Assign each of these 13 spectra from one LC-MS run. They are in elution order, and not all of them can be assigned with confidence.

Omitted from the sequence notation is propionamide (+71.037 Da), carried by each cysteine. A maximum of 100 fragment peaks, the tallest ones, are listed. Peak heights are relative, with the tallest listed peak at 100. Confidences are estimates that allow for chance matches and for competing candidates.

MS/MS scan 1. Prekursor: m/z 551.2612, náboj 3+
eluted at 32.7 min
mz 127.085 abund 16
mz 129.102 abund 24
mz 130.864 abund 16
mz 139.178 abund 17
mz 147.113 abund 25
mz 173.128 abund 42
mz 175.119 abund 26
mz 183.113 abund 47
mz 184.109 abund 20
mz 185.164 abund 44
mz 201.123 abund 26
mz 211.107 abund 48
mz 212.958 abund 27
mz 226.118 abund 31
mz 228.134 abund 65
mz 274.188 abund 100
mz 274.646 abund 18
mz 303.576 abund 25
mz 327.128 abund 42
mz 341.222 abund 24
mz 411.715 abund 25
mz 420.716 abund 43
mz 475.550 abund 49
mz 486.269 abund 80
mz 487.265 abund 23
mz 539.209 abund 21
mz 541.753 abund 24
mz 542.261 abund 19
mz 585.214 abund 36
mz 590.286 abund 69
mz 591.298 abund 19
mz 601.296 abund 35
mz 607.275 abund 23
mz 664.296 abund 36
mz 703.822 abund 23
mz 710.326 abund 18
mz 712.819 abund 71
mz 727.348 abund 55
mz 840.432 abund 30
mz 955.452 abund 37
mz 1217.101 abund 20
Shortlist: not identified

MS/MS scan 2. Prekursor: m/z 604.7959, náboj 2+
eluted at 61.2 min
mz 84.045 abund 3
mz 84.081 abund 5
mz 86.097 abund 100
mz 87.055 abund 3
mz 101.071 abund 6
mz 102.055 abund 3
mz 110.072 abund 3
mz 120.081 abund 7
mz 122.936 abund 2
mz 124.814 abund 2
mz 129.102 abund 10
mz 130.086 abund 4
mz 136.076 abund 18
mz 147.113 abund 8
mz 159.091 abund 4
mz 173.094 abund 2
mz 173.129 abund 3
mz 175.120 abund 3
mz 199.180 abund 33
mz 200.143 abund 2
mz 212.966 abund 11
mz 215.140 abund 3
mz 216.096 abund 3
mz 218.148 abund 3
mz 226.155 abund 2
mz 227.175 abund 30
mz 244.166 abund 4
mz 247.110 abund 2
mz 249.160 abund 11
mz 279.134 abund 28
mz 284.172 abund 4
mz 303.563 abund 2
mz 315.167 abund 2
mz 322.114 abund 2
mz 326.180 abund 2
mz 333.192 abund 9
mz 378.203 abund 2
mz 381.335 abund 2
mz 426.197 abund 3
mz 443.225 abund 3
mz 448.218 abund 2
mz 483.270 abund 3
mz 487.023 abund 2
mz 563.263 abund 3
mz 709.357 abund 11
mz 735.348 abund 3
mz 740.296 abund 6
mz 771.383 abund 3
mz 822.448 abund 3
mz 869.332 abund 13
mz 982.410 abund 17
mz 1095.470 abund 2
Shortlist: {"LLIEM(+31.99)EDWK": 0.90}
Mass error: -1.8 ppm
Fragment matches:
86.097  Imm-L/I
199.180  a2
227.175  b2
982.410  y7
869.332  y6
129.102  y1-18
333.192  y2
147.113  y1
740.296  y5
84.081  Imm-K-17
159.091  Imm-W
130.086  y1-17
102.055  Imm-E
84.045  Imm-E-18
448.218  y3

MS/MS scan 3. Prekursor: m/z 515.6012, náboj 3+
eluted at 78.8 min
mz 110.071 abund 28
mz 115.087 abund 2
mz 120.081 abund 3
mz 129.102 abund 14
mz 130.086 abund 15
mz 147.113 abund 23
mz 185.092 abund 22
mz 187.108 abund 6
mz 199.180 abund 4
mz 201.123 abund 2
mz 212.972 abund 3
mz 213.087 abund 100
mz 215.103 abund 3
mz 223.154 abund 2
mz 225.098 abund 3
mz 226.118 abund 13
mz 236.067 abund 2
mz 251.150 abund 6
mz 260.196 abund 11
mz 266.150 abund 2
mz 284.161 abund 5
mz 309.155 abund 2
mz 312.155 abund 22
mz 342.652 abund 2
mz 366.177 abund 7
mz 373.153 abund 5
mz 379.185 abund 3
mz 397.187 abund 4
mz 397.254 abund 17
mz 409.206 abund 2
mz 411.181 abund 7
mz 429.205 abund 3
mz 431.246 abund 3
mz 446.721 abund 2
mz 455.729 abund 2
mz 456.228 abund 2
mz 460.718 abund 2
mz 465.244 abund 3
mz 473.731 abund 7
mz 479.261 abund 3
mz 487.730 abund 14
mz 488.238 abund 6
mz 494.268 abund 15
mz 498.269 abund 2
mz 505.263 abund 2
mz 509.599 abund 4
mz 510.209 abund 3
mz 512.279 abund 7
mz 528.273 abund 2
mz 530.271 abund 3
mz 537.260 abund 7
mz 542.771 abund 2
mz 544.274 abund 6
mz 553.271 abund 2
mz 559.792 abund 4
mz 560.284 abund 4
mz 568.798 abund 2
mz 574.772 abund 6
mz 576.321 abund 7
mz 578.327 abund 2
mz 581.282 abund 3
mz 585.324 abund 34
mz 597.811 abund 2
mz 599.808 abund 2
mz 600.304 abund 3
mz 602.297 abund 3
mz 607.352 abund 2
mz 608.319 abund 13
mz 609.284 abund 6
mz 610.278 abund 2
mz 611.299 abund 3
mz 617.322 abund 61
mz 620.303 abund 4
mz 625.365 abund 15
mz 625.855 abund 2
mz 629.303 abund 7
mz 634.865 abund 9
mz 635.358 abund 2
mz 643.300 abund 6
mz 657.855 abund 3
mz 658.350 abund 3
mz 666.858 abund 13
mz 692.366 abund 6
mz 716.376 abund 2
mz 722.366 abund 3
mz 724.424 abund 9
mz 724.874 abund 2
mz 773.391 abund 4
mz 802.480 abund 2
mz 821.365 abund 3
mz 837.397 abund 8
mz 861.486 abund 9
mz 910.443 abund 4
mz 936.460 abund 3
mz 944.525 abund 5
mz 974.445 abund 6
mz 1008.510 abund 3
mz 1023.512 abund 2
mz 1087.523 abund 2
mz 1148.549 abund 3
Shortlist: {"PDVPQM(+15.99)HVIDHIK": 0.99}
Mass error: +0.0 ppm
Fragment matches:
213.087  b2
617.322  y10(2+)
585.324  y10-64(2+)
110.071  Imm-H
147.113  y1
185.092  a2
312.155  b3
397.254  y3
625.365  y5
494.268  y4-18
130.086  y1-17
129.102  y1-18
666.858  y11(2+)
226.118  int PQ
608.319  y10-18(2+)
260.196  y2
861.486  y7
724.424  y6
512.279  y4
537.260  b5
411.181  b7(2+)
366.177  int IDH
187.108  int DV-28
251.150  int HI
643.300  b11(2+)
574.772  b10(2+)
373.153  int PQM(+15.99)
284.161  a3
944.525  y8-64
560.284  y9-17(2+)
509.599  precursor-18(3+)
559.792  y9-18(2+)
620.303  b6-64
1148.549  b10
722.366  int PQM(+15.99)HVI
1008.510  y8
821.365  b7
658.350  y11-17(2+)
465.244  int HVID
479.261  int IDHI
431.246  y7(2+)
510.209  int PQM(+15.99)H
215.103  int DV
657.855  y11-18(2+)
607.352  y5-18
223.154  int HI-28
460.718  b8(2+)
568.798  y9(2+)
409.206  b4

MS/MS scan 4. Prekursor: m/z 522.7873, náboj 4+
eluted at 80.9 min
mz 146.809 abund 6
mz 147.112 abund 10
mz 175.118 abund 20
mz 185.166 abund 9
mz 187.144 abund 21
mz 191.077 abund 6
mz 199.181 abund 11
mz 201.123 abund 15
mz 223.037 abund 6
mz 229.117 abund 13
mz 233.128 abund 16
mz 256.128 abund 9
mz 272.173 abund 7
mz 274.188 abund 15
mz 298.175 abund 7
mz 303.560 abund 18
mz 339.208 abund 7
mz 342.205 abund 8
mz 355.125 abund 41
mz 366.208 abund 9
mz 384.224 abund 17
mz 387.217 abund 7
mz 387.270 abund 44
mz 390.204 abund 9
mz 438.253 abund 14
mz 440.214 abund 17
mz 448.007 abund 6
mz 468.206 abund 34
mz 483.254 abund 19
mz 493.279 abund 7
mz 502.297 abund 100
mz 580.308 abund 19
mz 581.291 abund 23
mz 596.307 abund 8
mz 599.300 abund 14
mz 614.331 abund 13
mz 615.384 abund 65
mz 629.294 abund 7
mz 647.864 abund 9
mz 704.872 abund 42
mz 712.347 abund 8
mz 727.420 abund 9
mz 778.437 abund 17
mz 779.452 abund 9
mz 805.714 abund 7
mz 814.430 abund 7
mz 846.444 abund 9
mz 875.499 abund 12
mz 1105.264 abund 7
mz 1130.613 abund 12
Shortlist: {"EGADLLMVKPGTPYLDIVR via the M+1 peak": 0.99}
Fragment matches:
502.297  y4
615.384  y5
387.270  y3
355.125  b4-18
468.206  b5-18
581.291  b6-18
175.118  y1
778.437  y6
384.224  int KPGT
201.123  int DL-28
274.188  y2
599.300  b6
438.253  y7(2+)
229.117  int DL
1130.613  y10
875.499  y7
256.128  int PGT

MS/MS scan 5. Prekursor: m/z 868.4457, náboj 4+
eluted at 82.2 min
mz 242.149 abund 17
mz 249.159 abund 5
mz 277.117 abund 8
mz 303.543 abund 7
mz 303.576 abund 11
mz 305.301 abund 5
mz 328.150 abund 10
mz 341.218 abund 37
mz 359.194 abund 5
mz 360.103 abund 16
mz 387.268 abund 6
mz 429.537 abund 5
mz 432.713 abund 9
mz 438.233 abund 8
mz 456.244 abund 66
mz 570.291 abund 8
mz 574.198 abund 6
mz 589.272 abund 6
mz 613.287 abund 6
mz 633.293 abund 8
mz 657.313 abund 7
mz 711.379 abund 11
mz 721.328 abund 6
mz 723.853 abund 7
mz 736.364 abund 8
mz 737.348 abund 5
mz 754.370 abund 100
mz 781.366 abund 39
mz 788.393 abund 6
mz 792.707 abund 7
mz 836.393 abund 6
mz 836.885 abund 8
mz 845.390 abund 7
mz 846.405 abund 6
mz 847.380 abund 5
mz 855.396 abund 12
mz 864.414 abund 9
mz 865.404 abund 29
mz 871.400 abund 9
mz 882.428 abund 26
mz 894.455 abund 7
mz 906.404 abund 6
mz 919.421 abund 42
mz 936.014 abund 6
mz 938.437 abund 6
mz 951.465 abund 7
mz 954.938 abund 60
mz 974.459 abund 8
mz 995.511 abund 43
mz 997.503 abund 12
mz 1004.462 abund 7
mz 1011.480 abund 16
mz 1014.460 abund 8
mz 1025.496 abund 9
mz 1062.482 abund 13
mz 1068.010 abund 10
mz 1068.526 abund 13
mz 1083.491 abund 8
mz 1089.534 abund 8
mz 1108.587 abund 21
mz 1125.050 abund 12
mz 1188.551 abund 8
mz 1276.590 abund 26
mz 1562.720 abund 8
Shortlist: {"VLQPPPEQEHAQYVGLDFEAILIQPSNPPDK via the M+1 peak": 0.90}
Fragment matches:
754.370  y7
456.244  y4
995.511  y9
341.218  b3
865.404  y8-17
882.428  y8
1108.587  y10
242.149  int LQ
1125.050  b20(2+)
711.379  y13(2+)
432.713  y8-18(2+)
864.414  y8-18
1089.534  b19(2+)
570.291  y5
736.364  y7-18
277.117  int FE
438.233  y4-18
951.465  b17(2+)
657.313  y6
359.194  y3
737.348  y7-17

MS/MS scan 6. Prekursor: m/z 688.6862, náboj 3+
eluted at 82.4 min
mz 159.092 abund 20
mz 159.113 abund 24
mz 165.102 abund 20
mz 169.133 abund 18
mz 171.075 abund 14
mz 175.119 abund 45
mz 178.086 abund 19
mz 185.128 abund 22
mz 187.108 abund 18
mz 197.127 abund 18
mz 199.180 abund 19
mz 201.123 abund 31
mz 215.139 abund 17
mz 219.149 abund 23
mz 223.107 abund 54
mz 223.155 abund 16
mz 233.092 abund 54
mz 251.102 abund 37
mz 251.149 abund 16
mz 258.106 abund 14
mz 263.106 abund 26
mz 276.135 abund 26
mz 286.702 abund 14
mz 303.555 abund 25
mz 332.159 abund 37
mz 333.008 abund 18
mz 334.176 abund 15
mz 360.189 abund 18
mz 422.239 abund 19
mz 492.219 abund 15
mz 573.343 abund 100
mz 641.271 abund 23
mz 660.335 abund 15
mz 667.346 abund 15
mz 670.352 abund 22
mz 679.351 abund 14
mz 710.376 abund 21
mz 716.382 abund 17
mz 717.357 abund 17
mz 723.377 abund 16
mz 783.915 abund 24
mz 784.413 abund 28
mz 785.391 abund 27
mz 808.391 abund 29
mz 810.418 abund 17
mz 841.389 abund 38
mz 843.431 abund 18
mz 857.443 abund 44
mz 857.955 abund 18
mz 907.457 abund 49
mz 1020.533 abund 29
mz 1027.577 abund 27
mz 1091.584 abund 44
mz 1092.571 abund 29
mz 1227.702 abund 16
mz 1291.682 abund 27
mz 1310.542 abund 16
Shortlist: {"YSVFFQSLAIVEQEM(+15.99)KK via the M+1 peak": 0.99}
Fragment matches:
233.092  b2-18
223.107  a2
907.457  y7
1091.584  y9
857.443  y14(2+)
841.389  b7-18
251.102  b2
332.159  b3-18
808.391  y6
1020.533  y8
784.413  y13(2+) isotope
1027.577  y9-64
1291.682  y11
783.915  y13(2+)
710.376  y12(2+)
422.239  y3
334.176  int SVF
679.351  y5

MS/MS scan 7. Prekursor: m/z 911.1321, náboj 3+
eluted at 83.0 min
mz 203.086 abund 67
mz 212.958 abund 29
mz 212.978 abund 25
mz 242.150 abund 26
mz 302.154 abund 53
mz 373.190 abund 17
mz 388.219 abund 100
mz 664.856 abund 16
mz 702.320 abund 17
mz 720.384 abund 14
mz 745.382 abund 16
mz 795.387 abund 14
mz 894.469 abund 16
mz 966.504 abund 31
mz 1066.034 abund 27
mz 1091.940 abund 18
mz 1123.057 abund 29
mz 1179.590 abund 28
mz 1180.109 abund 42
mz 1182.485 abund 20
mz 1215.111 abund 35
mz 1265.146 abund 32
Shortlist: {"MAVALDYDSIDNRIYFTQLLPSGK via the M+1 peak": 0.60, "other": 0.40}
Fragment matches:
388.219  y4
203.086  b2
302.154  b3
1215.111  y21(2+)
1123.057  y19(2+)
1179.590  y20(2+)
242.150  y5-18(2+)
373.190  b4

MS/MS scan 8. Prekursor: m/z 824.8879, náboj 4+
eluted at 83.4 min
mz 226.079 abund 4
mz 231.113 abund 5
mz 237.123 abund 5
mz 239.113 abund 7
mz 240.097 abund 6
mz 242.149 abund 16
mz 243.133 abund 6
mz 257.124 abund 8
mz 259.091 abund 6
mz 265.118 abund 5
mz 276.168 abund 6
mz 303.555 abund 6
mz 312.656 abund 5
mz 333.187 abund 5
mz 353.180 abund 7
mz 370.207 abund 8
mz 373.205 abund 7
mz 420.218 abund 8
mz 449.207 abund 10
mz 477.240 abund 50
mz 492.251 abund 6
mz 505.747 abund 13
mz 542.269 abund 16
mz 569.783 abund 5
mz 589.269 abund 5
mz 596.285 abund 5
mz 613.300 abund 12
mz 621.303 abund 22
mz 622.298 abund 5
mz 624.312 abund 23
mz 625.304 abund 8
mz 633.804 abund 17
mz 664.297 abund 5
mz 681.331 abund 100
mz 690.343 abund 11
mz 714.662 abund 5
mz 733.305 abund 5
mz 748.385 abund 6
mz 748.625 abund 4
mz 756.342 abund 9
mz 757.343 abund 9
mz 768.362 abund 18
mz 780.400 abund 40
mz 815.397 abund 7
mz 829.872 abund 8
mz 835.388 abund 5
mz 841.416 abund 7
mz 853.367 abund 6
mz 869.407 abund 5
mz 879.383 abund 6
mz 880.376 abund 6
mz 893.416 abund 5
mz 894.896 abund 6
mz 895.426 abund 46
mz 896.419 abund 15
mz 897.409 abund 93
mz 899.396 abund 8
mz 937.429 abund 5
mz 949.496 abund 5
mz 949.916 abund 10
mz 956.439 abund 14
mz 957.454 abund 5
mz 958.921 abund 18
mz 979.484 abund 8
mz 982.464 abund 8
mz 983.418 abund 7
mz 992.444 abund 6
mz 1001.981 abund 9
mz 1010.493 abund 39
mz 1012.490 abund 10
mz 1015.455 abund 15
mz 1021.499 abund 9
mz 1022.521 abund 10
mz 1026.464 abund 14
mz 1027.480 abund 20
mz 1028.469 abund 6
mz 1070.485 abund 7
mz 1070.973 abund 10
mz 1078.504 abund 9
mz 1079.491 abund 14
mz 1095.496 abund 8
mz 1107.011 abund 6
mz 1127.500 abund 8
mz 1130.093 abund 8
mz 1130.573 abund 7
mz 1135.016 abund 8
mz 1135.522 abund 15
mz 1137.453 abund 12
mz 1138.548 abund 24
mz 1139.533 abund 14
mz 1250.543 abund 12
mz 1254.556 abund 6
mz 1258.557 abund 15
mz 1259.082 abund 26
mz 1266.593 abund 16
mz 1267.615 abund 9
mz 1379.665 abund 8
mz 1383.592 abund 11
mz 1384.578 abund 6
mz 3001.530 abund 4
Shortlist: {"RFSTEFELQQLEEFKENNMDVGFGSGTR via the M+1 peak": 0.99}
Fragment matches:
681.331  y7
897.409  b7
477.240  y5
895.426  y9
780.400  y8
1010.493  b8
1138.548  b9
624.312  y6
621.303  b5
768.362  b6
958.921  y17(2+)
633.804  b10(2+)
1266.593  b10
242.149  int LQ
1135.522  b18(2+)
1258.557  b20(2+)
1015.455  y18(2+)
1079.491  y19(2+)
1026.464  y10
505.747  b8(2+)
690.343  b11(2+)
1383.592  y13
1070.973  y19-17(2+)
949.916  y17-18(2+)
449.207  b7(2+)
1012.490  b16-18(2+)
1078.504  b17(2+)
756.342  y14(2+)
1021.499  b16(2+)
420.218  y4
370.207  int LQQ
829.872  y15(2+)
1135.016  y20-17(2+)
257.124  int QQ
625.304  b10-17(2+)
1070.485  y19-18(2+)
373.205  b3-18
880.376  b7-17
1254.556  y12
259.091  int EE
243.133  int EL
276.168  y2
879.383  b7-18
492.251  b4
869.407  a7
569.783  b9(2+)
664.297  y7-17
333.187  y3
312.656  y6(2+)

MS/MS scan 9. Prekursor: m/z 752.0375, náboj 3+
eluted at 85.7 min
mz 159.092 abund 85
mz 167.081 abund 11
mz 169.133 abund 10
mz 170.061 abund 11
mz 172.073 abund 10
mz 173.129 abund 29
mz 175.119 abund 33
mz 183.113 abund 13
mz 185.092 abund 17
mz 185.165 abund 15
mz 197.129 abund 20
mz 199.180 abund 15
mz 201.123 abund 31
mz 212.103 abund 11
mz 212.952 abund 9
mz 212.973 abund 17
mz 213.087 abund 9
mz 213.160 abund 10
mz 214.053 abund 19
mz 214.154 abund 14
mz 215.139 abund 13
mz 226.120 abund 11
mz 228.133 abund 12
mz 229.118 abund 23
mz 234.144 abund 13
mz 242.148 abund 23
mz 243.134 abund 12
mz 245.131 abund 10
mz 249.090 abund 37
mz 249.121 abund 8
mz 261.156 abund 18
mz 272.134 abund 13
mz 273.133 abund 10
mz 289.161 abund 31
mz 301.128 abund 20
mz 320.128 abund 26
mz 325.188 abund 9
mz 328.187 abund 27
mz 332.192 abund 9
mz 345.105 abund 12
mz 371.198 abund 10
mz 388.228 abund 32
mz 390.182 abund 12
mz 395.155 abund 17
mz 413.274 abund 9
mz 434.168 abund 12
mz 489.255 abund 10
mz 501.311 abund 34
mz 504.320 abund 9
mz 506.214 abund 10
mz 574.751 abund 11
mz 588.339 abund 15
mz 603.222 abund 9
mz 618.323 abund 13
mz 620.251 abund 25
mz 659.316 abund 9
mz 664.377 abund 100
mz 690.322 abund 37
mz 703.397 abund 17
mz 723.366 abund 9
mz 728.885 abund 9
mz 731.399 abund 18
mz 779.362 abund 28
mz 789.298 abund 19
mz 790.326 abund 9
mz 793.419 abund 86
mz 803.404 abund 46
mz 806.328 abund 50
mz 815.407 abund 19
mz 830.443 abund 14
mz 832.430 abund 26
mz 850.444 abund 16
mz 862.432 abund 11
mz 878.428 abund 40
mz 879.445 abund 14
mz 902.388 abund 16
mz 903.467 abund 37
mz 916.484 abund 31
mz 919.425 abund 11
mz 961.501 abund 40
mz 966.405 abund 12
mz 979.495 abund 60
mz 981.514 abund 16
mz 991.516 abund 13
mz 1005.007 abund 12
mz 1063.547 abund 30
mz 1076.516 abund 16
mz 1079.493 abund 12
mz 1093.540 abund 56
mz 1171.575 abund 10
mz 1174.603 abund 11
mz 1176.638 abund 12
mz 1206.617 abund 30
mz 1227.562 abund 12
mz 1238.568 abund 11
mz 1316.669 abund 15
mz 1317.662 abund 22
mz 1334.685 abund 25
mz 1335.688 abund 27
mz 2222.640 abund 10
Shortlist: {"TM(+15.99)AWNWIQLNWEYLVNR via the M+1 peak": 0.99}
Fragment matches:
664.377  y5
793.419  y6
159.092  Imm-W
979.495  y7
1093.540  y8
806.328  b6
961.501  y7-18
249.090  b2
501.311  y4
175.119  y1
388.228  y3
289.161  y2
1206.617  y9
1335.688  y10 isotope
320.128  b3
1334.685  y10
620.251  b5
242.148  int IQ
1317.662  y10-17
301.128  int WN
789.298  b6-17
185.092  b2-64
1076.516  y16(2+)
902.388  b7-17
1316.669  y10-18
185.165  int LV-28
214.154  int IQ-28
272.134  y2-17
228.133  int LN
919.425  b7
213.160  int LV
371.198  y3-17
506.214  b4
273.133  int WN-28
603.222  b5-17

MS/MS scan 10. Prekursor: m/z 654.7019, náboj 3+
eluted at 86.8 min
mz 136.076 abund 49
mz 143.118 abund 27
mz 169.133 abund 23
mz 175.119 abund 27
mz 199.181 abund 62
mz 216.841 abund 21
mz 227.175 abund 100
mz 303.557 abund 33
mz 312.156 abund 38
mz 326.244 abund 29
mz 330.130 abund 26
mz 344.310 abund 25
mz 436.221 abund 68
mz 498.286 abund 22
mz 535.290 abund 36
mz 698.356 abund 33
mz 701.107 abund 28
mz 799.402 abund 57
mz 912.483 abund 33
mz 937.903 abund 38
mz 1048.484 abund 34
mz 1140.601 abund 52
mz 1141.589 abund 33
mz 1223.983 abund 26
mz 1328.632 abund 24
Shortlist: {"LLVVSNPVDILTYVAW(+31.99)K": 0.85, "other": 0.15}
Mass error: -1.8 ppm
Fragment matches:
227.175  b2
436.221  y3
199.181  a2
799.402  y6
1140.601  y9
136.076  Imm-Y
312.156  int PVD
535.290  y4
698.356  y5
912.483  y7
326.244  b3

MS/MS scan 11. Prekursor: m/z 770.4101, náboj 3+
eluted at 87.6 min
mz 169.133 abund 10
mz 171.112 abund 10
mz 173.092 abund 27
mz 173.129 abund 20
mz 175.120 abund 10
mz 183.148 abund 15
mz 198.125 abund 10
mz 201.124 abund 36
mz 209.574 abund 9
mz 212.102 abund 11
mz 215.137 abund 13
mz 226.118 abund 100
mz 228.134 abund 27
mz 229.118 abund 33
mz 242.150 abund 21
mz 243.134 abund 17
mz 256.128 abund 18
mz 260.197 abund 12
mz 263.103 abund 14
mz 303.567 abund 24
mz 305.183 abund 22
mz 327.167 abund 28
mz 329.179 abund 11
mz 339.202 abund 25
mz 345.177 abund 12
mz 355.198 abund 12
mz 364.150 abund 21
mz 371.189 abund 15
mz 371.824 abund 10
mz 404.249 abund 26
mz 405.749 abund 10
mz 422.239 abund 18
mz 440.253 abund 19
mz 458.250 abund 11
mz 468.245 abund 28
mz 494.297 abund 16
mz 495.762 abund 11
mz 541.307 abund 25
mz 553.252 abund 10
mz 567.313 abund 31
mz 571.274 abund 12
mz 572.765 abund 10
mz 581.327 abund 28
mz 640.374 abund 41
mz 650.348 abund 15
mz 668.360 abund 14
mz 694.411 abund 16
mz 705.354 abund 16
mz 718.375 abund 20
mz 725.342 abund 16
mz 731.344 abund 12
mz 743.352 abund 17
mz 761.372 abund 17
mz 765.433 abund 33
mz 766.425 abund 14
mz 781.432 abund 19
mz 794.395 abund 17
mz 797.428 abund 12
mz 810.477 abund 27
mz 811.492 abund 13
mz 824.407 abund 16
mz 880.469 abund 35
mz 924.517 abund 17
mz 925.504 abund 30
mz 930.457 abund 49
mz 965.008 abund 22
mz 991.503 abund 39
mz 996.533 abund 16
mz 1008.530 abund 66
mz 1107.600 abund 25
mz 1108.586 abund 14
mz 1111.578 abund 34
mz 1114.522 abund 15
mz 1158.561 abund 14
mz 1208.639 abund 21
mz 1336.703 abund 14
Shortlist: {"TATALSESPLGATVQDALSSFLK via the M+2 peak": 0.99}
Fragment matches:
1008.530  y9
991.503  y9-17
880.469  y8
581.327  y5
327.167  b4-18
173.092  b2
1107.600  y10
339.202  y6-17(2+)
242.150  int LGA
1208.639  y11
440.253  b5-18
256.128  b3-18
743.352  b8-18
761.372  b8
694.411  y6
494.297  y4
1336.703  y13
260.197  y2
355.198  int SPLG
345.177  b4
329.179  int TVQ
495.762  y9-18(2+)

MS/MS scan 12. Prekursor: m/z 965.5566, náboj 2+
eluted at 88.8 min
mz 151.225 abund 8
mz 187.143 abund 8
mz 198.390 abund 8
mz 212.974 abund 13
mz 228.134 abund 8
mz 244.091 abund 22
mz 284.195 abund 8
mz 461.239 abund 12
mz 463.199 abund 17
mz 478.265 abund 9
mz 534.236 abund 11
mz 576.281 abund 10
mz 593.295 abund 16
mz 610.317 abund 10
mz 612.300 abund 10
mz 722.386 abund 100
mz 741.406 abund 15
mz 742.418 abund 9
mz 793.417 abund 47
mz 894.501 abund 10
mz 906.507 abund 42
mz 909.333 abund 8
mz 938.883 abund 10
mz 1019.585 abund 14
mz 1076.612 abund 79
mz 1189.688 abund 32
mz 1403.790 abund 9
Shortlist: {"IGLNETLLGIIAPFW(+31.99)LK": 0.85, "other": 0.15}
Mass error: +0.6 ppm
Fragment matches:
722.386  y5
1076.612  y9
793.417  y6
906.507  y7
1189.688  y10
244.091  int NE
741.406  b7
1019.585  y8
461.239  y3-17
894.501  b9-17
610.317  b6-18
576.281  int PFW(+31.99)L
478.265  y3
228.134  int LN
284.195  b3

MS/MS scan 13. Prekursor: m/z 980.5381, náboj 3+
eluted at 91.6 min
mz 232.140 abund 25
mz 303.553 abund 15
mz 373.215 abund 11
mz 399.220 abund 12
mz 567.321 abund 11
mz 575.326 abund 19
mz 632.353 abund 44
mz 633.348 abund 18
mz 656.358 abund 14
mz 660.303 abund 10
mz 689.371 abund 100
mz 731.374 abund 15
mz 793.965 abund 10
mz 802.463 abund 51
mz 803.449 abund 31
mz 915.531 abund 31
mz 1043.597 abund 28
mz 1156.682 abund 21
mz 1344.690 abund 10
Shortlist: {"LGLDSVAFGYQQTVFGVLQLLGGPVFGR via the M+1 peak": 0.90}
Fragment matches:
689.371  y7
802.463  y8
632.353  y6
915.531  y9
1043.597  y10
232.140  y2
1156.682  y11
575.326  y5
656.358  b7
399.220  b4
567.321  b6-18

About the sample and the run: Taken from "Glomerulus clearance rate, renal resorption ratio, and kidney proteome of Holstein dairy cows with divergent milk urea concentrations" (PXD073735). The analysed material came from Bos taurus. Recorded for this sample: strain: German Holstein; material: kidney cortex and medulla; medium: total mixed ration, 15% crude protein. The protease used was trypsin. The instrument was Q Exactive HF.